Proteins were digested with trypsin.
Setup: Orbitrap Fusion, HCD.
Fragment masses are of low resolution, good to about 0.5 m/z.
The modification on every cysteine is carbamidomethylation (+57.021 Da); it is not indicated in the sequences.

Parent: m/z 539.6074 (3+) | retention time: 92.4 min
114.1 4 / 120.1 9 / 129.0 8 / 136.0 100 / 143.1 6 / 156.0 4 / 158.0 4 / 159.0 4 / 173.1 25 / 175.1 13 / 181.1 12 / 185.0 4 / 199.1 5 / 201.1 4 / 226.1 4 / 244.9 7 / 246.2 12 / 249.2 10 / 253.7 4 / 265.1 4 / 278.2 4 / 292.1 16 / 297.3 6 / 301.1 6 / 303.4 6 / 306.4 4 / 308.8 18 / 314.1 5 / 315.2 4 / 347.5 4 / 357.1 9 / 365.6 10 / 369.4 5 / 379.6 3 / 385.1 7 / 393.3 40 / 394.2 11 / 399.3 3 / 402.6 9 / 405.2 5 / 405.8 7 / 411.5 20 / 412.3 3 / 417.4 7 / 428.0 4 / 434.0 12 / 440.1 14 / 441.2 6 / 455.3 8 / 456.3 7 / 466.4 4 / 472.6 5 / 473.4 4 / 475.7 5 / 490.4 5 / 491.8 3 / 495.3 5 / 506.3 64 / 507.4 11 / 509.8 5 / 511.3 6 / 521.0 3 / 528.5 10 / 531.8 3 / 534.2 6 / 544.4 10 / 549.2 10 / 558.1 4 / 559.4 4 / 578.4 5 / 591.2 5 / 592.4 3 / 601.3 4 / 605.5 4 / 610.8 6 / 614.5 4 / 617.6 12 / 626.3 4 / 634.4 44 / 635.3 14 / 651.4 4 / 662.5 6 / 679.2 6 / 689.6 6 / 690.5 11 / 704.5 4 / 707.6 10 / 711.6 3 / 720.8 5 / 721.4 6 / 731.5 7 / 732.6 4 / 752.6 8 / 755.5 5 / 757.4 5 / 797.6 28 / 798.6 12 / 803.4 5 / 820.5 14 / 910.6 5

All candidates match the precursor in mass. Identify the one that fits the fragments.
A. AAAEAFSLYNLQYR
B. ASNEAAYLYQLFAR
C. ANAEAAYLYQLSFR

Final answer: B, ASNEAAYLYQLFAR.

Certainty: almost certain, 99%
Peaks accounted for: 175.1 y1, 246.2 y2, 393.3 y3, 506.3 y4, 634.4 y5, 797.6 y6, 910.6 y7, 544.4 b6, 820.5 b8, 120.1 imm(F), 136.0 imm(Y), 394.2 y3 isotope, 507.4 y4 isotope, 635.3 y5 isotope, 798.6 y6 isotope